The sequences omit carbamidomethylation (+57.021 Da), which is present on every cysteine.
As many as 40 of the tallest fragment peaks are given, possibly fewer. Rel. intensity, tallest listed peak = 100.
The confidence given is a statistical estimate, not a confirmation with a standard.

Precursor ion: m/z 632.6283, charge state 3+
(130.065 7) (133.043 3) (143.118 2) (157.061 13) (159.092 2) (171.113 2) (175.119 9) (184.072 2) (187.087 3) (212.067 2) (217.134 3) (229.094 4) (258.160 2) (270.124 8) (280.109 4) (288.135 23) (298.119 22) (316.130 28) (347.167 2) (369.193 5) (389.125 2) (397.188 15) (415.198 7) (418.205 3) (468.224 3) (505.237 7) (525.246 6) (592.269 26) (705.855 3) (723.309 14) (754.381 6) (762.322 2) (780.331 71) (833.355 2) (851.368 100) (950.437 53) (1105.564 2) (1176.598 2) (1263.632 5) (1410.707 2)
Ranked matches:
- NNCPFSADENYRPLAK (good)
Chemical formula: C81H122N24O27S
Calculated mass: 1894.8632 Da
Mass error: -0.1 ppm
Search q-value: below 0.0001
Protein match: Pericentriolar material 1 protein (PCM1, Q15154)
Location: 955-970
Organism: Homo sapiens
Precursor neutral mass: 1894.863 Da
Order taken from the database: D8-K16
Interpreted peaks: 754.38 y13++; 1263.63 y11; 229.09 b2; 133.04 C(cam) immonium; 705.86 y12++; 212.07 b2-NH3; 389.13 b3; 1176.60 y10; 1105.56 y9; 1410.71 y12

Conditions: The sample was sourced from Homo sapiens. Recorded for this sample: material: stress granule immunoprecipitate; genotype: FUS P525L; treatment: anti-GFP pull-down (GFP-G3BP1); stress: sodium arsenite 0.5 mM. Protease: trypsin. Acquisition details: instrument Orbitrap Exploris 480, fragmentation HCD.